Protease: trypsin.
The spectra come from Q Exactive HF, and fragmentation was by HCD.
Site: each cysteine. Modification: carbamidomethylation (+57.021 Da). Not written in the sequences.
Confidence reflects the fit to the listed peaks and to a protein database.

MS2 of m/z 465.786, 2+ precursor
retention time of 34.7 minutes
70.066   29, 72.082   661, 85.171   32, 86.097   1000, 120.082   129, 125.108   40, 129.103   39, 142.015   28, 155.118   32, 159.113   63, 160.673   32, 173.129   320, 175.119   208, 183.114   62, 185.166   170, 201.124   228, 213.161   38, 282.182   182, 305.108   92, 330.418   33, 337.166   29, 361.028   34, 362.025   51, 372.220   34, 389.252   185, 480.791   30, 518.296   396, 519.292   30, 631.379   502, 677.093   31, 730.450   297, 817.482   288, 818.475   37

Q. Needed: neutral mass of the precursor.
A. Subtract 1.00728 from the m/z and multiply the result by 2: 929.557 Da.

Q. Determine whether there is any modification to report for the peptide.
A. No modifications to list.

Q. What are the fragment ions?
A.
m/z 175.119: y1+
m/z 389.252: y3+
m/z 518.296: y4+
m/z 631.379: y5+
m/z 730.450: y6+
m/z 817.482: y7+
m/z 201.124: b2+
m/z 183.114: b2-H2O+
m/z 282.182: b3-H2O+
m/z 173.129: a2+
m/z 185.166: internal-VI-CO
m/z 213.161: internal-VI
m/z 72.082: immonium V
m/z 86.097: immonium L/I

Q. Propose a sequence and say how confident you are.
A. LSVIETLR
Assignment confidence: 0.99

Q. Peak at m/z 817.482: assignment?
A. For m/z 817.482, the assignment is y7+: the last 7 residues (SVIETLR), charge 1+.

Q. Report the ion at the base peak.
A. The peak at m/z 86.097 is the ion immonium L/I, which here means the immonium ion of leucine or isoleucine.

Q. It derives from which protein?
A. PCI domain-containing protein (SMACR_04308, A0A8S9A2G9), residues 113 to 120.